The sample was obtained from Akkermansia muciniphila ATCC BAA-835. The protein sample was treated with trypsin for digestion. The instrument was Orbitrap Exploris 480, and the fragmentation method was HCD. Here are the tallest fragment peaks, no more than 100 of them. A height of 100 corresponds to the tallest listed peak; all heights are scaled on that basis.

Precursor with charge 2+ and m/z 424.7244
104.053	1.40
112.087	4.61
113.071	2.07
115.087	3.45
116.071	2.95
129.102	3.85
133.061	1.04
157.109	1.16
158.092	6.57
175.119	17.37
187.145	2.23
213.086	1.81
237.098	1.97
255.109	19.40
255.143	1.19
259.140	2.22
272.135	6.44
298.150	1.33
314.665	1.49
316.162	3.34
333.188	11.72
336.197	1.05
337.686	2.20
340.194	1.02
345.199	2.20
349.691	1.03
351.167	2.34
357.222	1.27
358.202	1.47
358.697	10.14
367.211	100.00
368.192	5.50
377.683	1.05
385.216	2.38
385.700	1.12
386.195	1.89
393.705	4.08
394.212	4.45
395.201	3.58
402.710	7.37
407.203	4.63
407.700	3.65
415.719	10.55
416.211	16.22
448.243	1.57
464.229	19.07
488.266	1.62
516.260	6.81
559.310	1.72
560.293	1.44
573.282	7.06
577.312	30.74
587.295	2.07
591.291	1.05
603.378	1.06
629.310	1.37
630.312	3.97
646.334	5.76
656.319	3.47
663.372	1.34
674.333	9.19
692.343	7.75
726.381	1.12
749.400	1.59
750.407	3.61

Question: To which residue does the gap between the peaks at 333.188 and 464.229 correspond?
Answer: The observed gap, 131.041, agrees with the residue mass of methionine (M), 131.040.

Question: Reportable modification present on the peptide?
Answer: None to report.

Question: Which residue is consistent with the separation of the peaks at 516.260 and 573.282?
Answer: The observed gap, 57.022, agrees with the residue mass of glycine (G), 57.021.

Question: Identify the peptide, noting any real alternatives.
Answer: DRLMGTR (near certain, 99%)

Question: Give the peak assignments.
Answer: y1 (175.119); y3 (333.188); y4 (464.229); y5 (577.312); y6++ (367.211); b2 (272.135); b3 (385.216); b4 (516.260); b5 (573.282); b6 (674.333); y1-H2O (157.109); y1-NH3 (158.092); y2-NH3 (259.140); y3-NH3 (316.162); y6-H2O++ (358.202); y6-NH3++ (358.697); b2-NH3 (255.109); b3-NH3 (368.192); b6-H2O (656.319); a3 (357.222); a4 (488.266); a6 (646.334); parent-H2O++ (415.719); parent-NH3++ (416.211); Imm-M (104.053); Imm-R-NH3 (112.087)

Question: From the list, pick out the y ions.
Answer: y1, y3, y4, y5 and y6.

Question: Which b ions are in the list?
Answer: b2, b3, b4, b5 and b6.

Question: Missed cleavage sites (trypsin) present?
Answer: 1, C-terminal to R2.

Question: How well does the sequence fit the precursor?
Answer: Against the calculated m/z of 424.7240, the error is +1.0 ppm.